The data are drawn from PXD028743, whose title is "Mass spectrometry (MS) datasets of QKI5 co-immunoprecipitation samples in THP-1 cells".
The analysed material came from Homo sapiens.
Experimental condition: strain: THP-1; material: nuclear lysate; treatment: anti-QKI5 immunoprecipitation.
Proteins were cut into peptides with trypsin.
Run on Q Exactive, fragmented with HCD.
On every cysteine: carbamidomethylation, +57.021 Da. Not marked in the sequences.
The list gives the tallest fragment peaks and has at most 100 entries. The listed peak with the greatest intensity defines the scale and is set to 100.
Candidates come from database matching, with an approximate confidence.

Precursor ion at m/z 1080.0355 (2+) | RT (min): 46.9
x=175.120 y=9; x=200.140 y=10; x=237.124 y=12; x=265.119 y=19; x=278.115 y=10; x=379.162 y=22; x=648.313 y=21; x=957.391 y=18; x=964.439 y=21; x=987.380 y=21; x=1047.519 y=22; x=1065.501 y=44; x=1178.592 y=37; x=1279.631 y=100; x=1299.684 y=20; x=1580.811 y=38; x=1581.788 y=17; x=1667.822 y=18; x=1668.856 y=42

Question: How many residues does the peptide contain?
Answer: 19 residues.

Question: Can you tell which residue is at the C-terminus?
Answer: K (lysine).

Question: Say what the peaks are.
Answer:
237.124 a(2)
265.119 b(2)
278.115 int. YN
379.162 b(3)
648.313 y(5)
1065.501 y(9)
1178.592 y(10)
1279.631 y(11)
1580.811 y(14)
1667.822 y(15)

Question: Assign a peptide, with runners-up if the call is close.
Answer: TYNLSSTLTLTSTQYNSHK
Estimated probability: 0.99

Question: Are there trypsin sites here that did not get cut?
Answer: It has none.